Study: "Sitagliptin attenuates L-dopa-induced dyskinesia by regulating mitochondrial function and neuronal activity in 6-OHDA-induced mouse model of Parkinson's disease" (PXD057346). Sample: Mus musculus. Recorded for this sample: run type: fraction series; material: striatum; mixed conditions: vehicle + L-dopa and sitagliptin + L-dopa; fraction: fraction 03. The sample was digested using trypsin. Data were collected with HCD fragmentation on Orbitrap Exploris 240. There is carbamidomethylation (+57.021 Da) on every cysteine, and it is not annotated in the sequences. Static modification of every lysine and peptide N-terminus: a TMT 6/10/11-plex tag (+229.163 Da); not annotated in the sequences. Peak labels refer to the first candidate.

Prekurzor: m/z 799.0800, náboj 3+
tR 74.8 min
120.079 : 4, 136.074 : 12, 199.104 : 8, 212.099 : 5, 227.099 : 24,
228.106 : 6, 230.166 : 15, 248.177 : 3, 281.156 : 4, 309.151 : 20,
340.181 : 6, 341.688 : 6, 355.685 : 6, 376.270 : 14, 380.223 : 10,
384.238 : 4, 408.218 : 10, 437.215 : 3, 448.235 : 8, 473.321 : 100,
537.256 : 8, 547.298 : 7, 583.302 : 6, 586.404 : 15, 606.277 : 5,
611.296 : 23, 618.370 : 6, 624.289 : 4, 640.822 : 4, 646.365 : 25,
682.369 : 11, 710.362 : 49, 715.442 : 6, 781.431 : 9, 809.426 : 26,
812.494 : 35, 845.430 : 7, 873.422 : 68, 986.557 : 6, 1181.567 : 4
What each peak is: y1+ = 376.270; y2+ = 473.321; y3+ = 586.404; y4+ = 715.442; y5+ = 812.494; y7+ = 986.557; b2+ = 448.235; b3+ = 611.296; b4+ = 710.362; b5+ = 873.422; b8+ = 1181.567; b2-CH4SO+ = 384.238; b3-CH4SO+ = 547.298; b4-CH4SO+ = 646.365; b5-CH4SO+ = 809.426; a3+ = 583.302; a4+ = 682.369; a5+ = 845.430; int. PE-CO = 199.104; int. PN = 212.099; int. PE = 227.099; int. PPN = 309.151; int. PEL = 340.181; int. PPNV = 408.218; int. PPNVE = 537.256; int. PPNVES = 624.289; immonium Y = 136.074; tag ion = 230.166
Candidates:
1) AM[+15.9949]YVYPPNVESSPELPK (prob. 0.99)
Formula: C104[13C]8H173N21[15N]2O32S; Share of listed intensity explained: 89%; Protein match: Phosphatidylinositol 4,5-bisphosphate 3-kinase catalytic subunit alpha isoform (Pik3ca, P42337); Protein positions: 163-179; Organism: Mus musculus; Stretches of unproven order: A1-M2, P6-N8, V9-E10